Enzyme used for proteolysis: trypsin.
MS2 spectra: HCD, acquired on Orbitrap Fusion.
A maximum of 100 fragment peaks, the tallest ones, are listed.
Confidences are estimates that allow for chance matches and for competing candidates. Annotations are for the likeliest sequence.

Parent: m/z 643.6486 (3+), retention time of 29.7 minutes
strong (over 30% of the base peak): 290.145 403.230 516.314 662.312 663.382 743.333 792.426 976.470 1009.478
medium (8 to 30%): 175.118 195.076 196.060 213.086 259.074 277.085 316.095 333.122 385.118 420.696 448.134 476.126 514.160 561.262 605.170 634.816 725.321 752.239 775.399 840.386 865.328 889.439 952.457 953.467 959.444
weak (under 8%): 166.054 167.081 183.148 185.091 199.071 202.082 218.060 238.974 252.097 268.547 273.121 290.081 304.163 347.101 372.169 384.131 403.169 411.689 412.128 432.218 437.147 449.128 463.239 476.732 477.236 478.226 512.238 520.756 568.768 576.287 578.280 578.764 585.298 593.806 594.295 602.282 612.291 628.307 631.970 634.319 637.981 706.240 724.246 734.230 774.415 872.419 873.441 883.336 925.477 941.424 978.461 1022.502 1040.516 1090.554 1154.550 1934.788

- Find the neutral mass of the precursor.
  The expression (m/z − 1.00728) × 3 evaluates to 1927.924 Da.

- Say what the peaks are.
  175.118 y1 +R | 304.163 y2 +E | 432.218 y3 +Q | 561.262 y4 +E | 662.312 y5 +T | 775.399 y6 +L | 889.439 y7 +N | 976.470 y8 +S | 593.806 y10^2+ +PL | 628.307 b6 | 743.333 b7 +D | 372.169 b7^2+ | 840.386 b8 +P | 420.696 b8^2+ | 953.467 b9 +L | 477.236 b9^2+ | 1040.516 b10 +S | 520.756 b10^2+ | 1154.550 b11 +N | 634.319 b12^2+ +L | 872.419 y7-NH3 | 959.444 y8-NH3 | 585.298 y10-NH3^2+ | 725.321 b7-H2O | 411.689 b8-H2O^2+ | 1022.502 b10-H2O | 512.238 b10-NH3^2+ | 568.768 b11-H2O^2+ | 925.477 a9 | 637.981 parent-NH3^3+ | 634.816 b12^2+ isotope

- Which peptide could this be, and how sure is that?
  LRDGADDPLSNLTEQER
Probability correct: 0.99
Likely also present: EM(ox)GC(cam)EFIIDR [z=2] - 277.085 b2 | 290.145 y2 | 403.230 y3 | 516.314 y4 | 663.382 y5 | 792.426 y6 | 883.336 b7 | 952.457 y7 | 1009.478 y8